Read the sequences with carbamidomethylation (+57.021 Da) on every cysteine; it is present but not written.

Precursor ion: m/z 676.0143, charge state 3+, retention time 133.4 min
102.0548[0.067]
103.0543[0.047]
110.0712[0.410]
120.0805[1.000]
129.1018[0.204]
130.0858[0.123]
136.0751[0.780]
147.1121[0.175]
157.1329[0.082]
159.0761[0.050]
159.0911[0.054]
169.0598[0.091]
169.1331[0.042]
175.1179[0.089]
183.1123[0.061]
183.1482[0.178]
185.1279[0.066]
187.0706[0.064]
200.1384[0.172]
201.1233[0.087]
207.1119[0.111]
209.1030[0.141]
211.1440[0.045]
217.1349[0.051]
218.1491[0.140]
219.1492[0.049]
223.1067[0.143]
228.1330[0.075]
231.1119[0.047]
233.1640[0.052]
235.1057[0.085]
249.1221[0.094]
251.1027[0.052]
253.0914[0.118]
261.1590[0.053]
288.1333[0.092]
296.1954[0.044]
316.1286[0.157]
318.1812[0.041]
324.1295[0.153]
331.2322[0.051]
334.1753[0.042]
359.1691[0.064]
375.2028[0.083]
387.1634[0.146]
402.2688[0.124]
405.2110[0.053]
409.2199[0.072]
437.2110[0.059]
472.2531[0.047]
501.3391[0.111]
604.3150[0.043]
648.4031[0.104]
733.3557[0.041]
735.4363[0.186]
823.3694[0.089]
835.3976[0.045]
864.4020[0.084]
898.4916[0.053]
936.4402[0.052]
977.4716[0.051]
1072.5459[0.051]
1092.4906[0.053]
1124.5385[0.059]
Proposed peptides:
- EGFAIAHDISSYSFVALAK 99%
Elemental formula: C94H140N22O28
Calculated monoisotopic mass: 2025.0207 Da
Error: +0.2 ppm
Ions assigned:
m/z 147.1121: y1 +K
m/z 218.1491: y2 +A
m/z 331.2322: y3 +L
m/z 402.2688: y4 +A
m/z 501.3391: y5 +V
m/z 648.4031: y6 +F
m/z 735.4363: y7 +S
m/z 898.4916: y8 +Y
m/z 187.0706: b2 +EG
m/z 129.1018: y1-H2O
m/z 130.0858: y1-NH3
m/z 200.1384: y2-H2O
m/z 201.1233: y2-NH3
m/z 169.0598: b2-H2O
m/z 316.1286: b3-H2O
m/z 387.1634: b4-H2O
m/z 823.3694: b8-H2O
m/z 102.0548: a1
m/z 159.0761: a2
m/z 157.1329: int AI-CO
m/z 185.1279: int AI
m/z 207.1119: int SF-CO
m/z 209.1030: int AH
m/z 223.1067: int SY-CO
m/z 235.1057: int SF
m/z 251.1027: int SY
m/z 253.0914: int HD
m/z 318.1812: int FVA
m/z 324.1295: int AHD
m/z 334.1753: int SFV
m/z 405.2110: int SFVA
m/z 437.2110: int IAHD
m/z 110.0712: Imm-H
m/z 120.0805: Imm-F
m/z 136.0751: Imm-Y

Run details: Digestion protease: trypsin. The peptide ions were fragmented by HCD; the mass spectrometer was Q Exactive.